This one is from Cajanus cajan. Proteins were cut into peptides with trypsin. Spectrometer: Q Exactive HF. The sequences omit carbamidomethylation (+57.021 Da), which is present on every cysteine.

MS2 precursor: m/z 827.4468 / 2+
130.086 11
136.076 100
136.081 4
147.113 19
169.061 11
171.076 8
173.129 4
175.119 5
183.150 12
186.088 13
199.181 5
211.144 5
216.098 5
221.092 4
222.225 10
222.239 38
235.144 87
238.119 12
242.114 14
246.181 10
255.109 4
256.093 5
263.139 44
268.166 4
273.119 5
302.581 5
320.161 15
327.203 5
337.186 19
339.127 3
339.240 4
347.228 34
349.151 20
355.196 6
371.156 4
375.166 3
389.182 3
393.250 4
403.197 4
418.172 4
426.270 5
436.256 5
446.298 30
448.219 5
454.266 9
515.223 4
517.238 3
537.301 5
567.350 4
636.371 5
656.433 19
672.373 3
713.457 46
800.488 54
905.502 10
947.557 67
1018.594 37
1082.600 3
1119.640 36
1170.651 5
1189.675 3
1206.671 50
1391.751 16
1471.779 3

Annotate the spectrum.
147.11 [y_1 +K], 246.18 [y_2 +V], 347.23 [y_3 +T], 446.30 [y_4 +V], 656.43 [y_6 +PI], 713.46 [y_7 +G], 800.49 [y_8 +S], 947.56 [y_9 +F], 1018.59 [y_10 +A], 1119.64 [y_11 +T], 1206.67 [y_12 +S], 1391.75 [y_14 +GQ], 263.14 [b_2 +VY], 320.16 [b_3 +G], 448.22 [b_4 +Q], 130.09 [y_1-NH3], 517.24 [b_5-H2O], 235.14 [a_2], 183.15 [PI-CO internal], 186.09 [GQ internal], 211.14 [PI internal], 216.10 [QS internal], 221.09 [YG internal], 242.11 [SGP internal], 255.11 [GQS-H2O internal], 268.17 [GPI internal], 273.12 [GQS internal], 349.15 [YGQ internal], 355.20 [SGPI internal], 389.18 [FSGP internal], 136.08 [immonium Y]

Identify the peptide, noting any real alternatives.
VYGQSTAFSGPIVTVK
Certainty: firm, 99%

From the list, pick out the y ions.
y1, y2, y3, y4, y6, y7, y8, y9, y10, y11, y12 and y14.

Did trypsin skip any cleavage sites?
None present.

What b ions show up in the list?
b2, b3 and b4.

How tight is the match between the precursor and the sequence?
Since the calculated m/z is 827.4460, the error works out to +1.0 ppm.